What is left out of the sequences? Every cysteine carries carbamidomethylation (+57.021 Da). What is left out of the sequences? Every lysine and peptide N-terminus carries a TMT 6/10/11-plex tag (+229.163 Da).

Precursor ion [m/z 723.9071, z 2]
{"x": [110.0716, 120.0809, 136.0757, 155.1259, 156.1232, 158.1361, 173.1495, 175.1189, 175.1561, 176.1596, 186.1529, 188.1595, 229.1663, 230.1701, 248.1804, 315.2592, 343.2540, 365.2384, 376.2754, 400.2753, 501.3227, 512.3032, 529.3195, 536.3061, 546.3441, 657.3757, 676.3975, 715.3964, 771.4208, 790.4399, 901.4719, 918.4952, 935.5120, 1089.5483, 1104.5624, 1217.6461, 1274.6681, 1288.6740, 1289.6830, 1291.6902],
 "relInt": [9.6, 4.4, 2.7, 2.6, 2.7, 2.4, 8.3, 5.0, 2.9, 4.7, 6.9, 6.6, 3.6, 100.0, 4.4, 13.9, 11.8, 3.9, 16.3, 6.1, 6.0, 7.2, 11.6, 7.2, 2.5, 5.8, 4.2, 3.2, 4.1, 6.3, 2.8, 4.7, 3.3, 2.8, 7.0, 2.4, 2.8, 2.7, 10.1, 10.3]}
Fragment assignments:
110.0716	imm. H
120.0809	imm. F
230.1701	intact tag
315.2592	a1
343.2540	b1
376.2754	y1
400.2753	b2
501.3227	a3
512.3032	y2-NH3
529.3195	b3
657.3757	b4
676.3975	y3
715.3964	precursor-NH3^2+
771.4208	b5
790.4399	y4
918.4952	b6
1104.5624	y7
Possible peptides:
1. LGEQNFH(+15.99)K (0.75)
Measured neutral mass: 1445.800 Da

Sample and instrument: The specimen is from Homo sapiens. Sample details: run type: fraction series; material: corneal stroma tissue (surgical lenticule); clinical group: myopia; tmt channels: low myopia (3 pools) and high myopia (3 pools); fraction: fraction 8. Protease for the digest: trypsin. Fragmentation was carried out by HCD, with Q Exactive as the instrument.